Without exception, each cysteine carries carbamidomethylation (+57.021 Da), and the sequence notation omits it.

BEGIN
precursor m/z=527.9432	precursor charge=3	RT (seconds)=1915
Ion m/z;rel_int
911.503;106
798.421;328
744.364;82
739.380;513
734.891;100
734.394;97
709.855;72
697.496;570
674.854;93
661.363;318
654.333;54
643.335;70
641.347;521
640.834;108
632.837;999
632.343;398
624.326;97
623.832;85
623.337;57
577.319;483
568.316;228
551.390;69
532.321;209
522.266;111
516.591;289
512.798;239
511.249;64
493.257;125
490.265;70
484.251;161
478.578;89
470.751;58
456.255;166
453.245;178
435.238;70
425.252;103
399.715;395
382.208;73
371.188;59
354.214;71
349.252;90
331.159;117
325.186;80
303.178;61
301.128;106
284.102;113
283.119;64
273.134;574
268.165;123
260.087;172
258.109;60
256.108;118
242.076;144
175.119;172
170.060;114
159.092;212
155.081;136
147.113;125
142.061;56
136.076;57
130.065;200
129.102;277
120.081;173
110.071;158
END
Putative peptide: NWQELLHETKQR
Estimated confidence: very strong, 99%
Calculated mass: 1580.8059 Da; Mass error: +1.2 ppm; Observed mass: 1580.808 Da; Order not fixed by the main ion series: T9-K10
What each peak is:
175.119 y1
303.178 y2
532.321 y4
661.363 y5
798.421 y6
399.715 y6 2+
911.503 y7
456.255 y7 2+
512.798 y8 2+
577.319 y9 2+
641.347 y10 2+
734.394 y11 2+
301.128 b2
568.316 y9-H2O 2+
632.343 y10-H2O 2+
632.837 y10-NH3 2+
283.119 b2-H2O
284.102 b2-NH3
273.134 a2
522.266 p-NH3 3+
258.109 int(QE)
110.071 immonium H
159.092 immonium W
734.891 y11 2+ isotope

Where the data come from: Precursor fragmentation: HCD. Origin: chemical peptide synthesis.